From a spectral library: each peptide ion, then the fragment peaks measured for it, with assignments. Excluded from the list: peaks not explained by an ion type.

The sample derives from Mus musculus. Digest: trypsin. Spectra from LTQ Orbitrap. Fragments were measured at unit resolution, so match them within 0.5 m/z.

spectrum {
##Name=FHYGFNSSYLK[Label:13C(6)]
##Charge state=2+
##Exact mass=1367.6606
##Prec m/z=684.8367
# mass	Rel. Int.	Ion
257.28	3	a(2)
285.24	45	b(2)
429.30	3	y(3)
430.27	5	b(3)-H2O
448.30	20	b(3)
611.43	18	y(10)^2+
624.46	4	a(5)
652.41	5	b(5)
766.39	3	b(6)
864.51	5	y(7)
921.55	33	y(8)
1084.60	100	y(9)
1085.64	10	y(9) isotope
1103.57	4	b(9)
1216.66	5	b(10)
}
Probability: 0.99

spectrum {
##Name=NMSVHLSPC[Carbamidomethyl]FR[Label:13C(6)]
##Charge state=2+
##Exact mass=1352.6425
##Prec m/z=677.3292
# mass	Rel. Int.	Ion
246.08	7	b(2)
315.15	22	b(3)-H2O
414.20	11	b(4)-H2O
461.88	27	y(7)^2+
511.38	9	y(8)^2+
551.24	5	b(5)-H2O
552.27	7	b(5)-NH3
554.76	32	y(9)^2+
568.38	4	y(4)-NH3
569.28	28	b(5)
585.31	54	y(4)
586.30	6	y(4) isotope
620.29	9	y(10)^2+
654.41	19	y(5)-H2O or a(6)
664.48	7	b(6)-H2O
665.35	9	b(6)-NH3
668.42	87	precursor-H2O^2+
672.51	9	y(5)
751.29	7	b(7)-H2O
769.38	25	b(7)
785.44	70	y(6)
786.58	6	y(6) isotope
922.54	100	y(7)
923.57	11	y(7) isotope
1021.58	19	y(8)
1108.59	16	y(9)
}
Probability: 0.99